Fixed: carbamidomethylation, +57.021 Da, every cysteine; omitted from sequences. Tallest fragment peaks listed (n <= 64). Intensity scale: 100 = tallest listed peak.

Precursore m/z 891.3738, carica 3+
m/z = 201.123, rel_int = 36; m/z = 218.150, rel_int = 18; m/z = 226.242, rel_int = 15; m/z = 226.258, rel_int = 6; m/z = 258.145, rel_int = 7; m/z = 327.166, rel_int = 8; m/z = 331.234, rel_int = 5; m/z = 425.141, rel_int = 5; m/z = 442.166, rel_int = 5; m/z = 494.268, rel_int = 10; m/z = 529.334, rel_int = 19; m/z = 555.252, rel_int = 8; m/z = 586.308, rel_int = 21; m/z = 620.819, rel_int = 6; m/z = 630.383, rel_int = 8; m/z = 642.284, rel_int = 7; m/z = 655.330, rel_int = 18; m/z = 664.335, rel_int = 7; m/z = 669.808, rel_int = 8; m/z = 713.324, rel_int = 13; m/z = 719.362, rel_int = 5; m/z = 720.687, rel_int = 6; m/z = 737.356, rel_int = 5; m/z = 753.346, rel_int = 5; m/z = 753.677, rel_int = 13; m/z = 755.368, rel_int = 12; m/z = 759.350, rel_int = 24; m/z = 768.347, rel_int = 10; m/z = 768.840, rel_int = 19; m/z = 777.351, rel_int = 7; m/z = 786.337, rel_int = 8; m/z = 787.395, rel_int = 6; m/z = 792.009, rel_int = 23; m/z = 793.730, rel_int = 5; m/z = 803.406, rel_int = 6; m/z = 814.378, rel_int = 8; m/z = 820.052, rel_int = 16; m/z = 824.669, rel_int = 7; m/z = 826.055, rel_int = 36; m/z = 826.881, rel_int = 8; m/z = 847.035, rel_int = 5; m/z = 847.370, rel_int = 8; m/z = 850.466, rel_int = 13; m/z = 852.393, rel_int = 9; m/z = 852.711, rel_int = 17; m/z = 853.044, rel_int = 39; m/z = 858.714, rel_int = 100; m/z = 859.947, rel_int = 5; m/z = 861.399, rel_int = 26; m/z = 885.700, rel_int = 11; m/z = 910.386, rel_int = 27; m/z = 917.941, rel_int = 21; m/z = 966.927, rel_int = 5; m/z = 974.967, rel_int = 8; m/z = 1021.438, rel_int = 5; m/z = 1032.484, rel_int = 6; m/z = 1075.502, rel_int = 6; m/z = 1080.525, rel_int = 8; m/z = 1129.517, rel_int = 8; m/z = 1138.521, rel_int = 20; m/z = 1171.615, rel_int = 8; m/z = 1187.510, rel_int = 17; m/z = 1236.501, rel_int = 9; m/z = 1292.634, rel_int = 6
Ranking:
  TVGS[+79.9663]SNNIS[+79.9663]VQSS[+79.9663]PSHGYTPTIAK | 85%
  TVGSS[+79.9663]NNIS[+79.9663]VQSS[+79.9663]PSHGYTPTIAK | 10%
Molecular formula: C103H169N30O47P3
Theoretical neutral mass: 2671.0969 Da
Error: +1.0 ppm
Explained intensity: 59%
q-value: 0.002
Observed mass: 2671.100 Da
Order not fixed by the main ion series: T1-V2, S5-N7, P14-S15, G17-Y18, P20-T21, A23-K24
Peak labels for the first candidate: {"201.12": "b2+", "218.15": "y2+", "258.15": "b3+", "327.17": "b4-H3PO4+", "331.23": "y3+", "425.14": "b4+", "494.27": "y9++", "529.33": "y5+", "586.31": "y11++", "620.82": "y12-H3PO4++", "630.38": "y6+", "642.28": "b7-H3PO4+", "664.34": "y13-H3PO4++", "669.81": "y12++", "713.32": "y13++", "755.37": "b8-H3PO4+", "768.35": "y14-H2O++", "768.84": "y14-NH3++", "777.35": "y14++", "824.67": "y22+++", "826.88": "y15++", "850.47": "y8+", "858.71": "p-H3PO4+++", "861.40": "y16-H3PO4++", "885.70": "p-NH3+++", "910.39": "y16++", "917.94": "y17-H3PO4++", "966.93": "y17++", "974.97": "y18-H3PO4++", "1021.44": "b10-H3PO4+", "1075.50": "y20-H3PO4++", "1171.62": "y11+", "1187.51": "y22-H3PO4++", "1236.50": "y22++"}

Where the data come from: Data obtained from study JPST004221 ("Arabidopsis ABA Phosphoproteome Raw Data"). The sample material stems from Arabidopsis thaliana. The study tracks how the Arabidopsis phosphoproteome responds to abscisic acid over time in shoots and roots. Two-week-old wild-type Col-0 seedlings were treated with 50 µM ABA for 0, 15, 30 and 90 min, with three independent biological replicates per condition. Recorded for this sample: strain: Col-0; genotype: wild type; material: root; treatment: abscisic acid (ABA); dose: 50 µM; time: 0 min; extract: phosphopeptide enrichment (HAMMOC). Protein cleavage by trypsin. The instrument was Q Exactive, and the fragmentation method was HCD.